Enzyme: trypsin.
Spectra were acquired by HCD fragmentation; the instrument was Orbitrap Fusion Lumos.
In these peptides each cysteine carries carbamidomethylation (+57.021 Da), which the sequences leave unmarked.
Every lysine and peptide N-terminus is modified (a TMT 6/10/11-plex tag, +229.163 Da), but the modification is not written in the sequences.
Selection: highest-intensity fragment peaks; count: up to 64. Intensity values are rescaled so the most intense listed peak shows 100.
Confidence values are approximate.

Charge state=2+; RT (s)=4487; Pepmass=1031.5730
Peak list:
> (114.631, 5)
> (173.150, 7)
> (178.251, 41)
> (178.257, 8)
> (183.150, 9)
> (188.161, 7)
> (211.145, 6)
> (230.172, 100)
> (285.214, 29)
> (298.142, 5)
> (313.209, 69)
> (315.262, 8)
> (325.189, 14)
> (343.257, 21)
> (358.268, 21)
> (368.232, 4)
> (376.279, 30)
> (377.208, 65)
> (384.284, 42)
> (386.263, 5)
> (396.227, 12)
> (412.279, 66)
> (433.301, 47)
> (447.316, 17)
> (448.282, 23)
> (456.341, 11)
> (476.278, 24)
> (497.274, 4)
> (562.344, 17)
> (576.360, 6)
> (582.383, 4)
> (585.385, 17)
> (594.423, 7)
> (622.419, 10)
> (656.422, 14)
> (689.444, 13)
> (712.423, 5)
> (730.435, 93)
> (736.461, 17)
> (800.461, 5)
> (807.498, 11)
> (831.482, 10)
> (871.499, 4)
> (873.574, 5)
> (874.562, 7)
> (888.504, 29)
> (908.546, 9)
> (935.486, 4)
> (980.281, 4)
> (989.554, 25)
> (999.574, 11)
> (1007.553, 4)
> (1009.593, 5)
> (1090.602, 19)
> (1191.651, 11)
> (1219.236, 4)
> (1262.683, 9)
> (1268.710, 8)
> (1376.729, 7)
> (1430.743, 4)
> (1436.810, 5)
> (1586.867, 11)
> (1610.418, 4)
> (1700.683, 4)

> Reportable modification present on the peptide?
Yes. Modification entry: oxidation on M1.

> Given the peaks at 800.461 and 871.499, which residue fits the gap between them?
They sit 71.038 apart, and that matches alanine (A) (residue mass 71.037).

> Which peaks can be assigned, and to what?
| m/z | ion |
|---|---|
| 376.279 | y1 |
| 433.301 | y2 |
| 562.344 | y3 |
| 730.435 | y5 |
| 831.482 | y6 |
| 888.504 | y7 |
| 989.554 | y8 |
| 1090.602 | y9 |
| 1191.651 | y10 |
| 1262.683 | y11 |
| 1376.729 | y12 |
| 1586.867 | y14 |
| 377.208 | b1 |
| 476.278 | b2 |
| 800.461 | b5 |
| 871.499 | b6 |
| 358.268 | y1-H2O |
| 712.423 | y5-H2O |
| 412.279 | b2-CH4SO |
| 622.419 | b4-CH4SO |
| 736.461 | b5-CH4SO |
| 807.498 | b6-CH4SO |
| 908.546 | b7-CH4SO |
| 1009.593 | b8-CH4SO |
| 1268.710 | b11-CH4SO |
| 1436.810 | b13-CH4SO |
| 448.282 | a2 |
| 999.574 | p-CH4SO(2+) |
| 298.142 | int. PAE |
| 325.189 | int. PLN |
| 396.227 | int. PLNA |
| 497.274 | int. PLNAT |
| 230.172 | intact tag |

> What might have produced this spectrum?
M(ox)VPLNATTTGTPAEGK
Reliability: 99%
Runners-up: n/a

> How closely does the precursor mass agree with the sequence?
m/z calculated: 1031.5664. Resulting error: +6.4 ppm.

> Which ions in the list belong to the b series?
b1, b2, b5 and b6.

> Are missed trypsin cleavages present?
No.

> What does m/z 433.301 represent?
What appears at m/z 433.301 is y2, namely the last 2 residues (GK), charge 1+.